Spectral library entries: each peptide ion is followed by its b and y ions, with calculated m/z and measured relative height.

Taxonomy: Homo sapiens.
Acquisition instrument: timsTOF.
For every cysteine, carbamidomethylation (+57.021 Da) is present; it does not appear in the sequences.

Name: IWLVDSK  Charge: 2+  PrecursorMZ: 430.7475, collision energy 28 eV
300.171	58 = b2
349.172	38 = y3
448.240	52 = y4
561.324	100 = y5
747.404	87 = y6

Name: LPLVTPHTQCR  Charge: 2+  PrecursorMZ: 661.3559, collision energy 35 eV
211.144	13 = b2
423.297	45 = b4
463.208	41 = y3
524.344	40 = b5
564.256	9 = y4
701.315	20 = y5
798.368	100 = y6
899.415	31 = y7
998.484	33 = y8
1111.568	22 = y9
1208.620	24 = y10

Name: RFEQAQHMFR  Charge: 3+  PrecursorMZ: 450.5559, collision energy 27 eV
295.647	43 = y4^2
304.177	29 = b2
433.219	28 = b3
453.228	74 = y3
514.740	100 = b8^2
561.278	28 = b4
590.287	52 = y4
597.280	30 = y9^2
632.315	21 = b5
718.345	53 = y5
760.374	27 = b6
789.382	43 = y6
897.433	5 = b7